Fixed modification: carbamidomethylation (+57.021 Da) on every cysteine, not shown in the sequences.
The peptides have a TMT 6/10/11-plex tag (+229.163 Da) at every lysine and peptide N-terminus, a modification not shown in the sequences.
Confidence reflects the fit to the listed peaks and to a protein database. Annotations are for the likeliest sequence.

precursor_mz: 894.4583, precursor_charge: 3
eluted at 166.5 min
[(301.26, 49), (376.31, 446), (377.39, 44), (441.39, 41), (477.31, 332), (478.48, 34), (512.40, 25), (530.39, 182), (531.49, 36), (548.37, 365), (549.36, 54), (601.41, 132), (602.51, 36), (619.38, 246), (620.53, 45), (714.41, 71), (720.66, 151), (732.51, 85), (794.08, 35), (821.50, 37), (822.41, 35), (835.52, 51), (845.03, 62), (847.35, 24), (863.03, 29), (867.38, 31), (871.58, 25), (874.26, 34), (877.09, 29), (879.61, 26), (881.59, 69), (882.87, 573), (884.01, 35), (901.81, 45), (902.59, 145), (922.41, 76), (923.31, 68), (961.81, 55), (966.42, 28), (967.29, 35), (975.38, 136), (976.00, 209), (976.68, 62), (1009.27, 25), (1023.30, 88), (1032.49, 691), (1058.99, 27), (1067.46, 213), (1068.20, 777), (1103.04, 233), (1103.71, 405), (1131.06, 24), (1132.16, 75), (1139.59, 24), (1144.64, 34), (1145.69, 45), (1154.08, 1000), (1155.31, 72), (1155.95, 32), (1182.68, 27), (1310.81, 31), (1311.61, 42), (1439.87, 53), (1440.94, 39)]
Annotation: y1 376.31, y2 477.31, y3 548.37, y4 619.38, y5 732.51, y6 879.61, b1 301.26, b5 821.50, b6 922.41, b10 2+ 720.66, b14 2+ 975.38, b16 2+ 1067.46, b17 2+ 1103.04, y3-H2O 530.39, y4-H2O 601.41, y5-H2O 714.41, b12-H2O 2+ 835.52, b14-H2O 2+ 966.42, b15-H2O 2+ 1023.30, b18-H2O 2+ 1144.64, y1 isotope 377.39, y2 isotope 478.48, y3-H2O isotope 531.49, y3 isotope 549.36, y4-H2O isotope 602.51, y4 isotope 620.53
Proposed sequence: APFEM[Oxidation]TPYQEFTDFLAATK
Est. probability: 99%
Modified residues: oxidation on M5
Mass error: +1.1 ppm
Explained intensity: 39%
Bonds covered: 10 of 18
Order not fixed by the main ion series: P2-M5, P7-E10, F11-D13

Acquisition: Taxonomy: Paratrimastix pyriformis. Proteins were digested with trypsin. Instrument = Orbitrap Fusion; fragmentation = CID. MS2 resolution: low (0.5 m/z tolerance).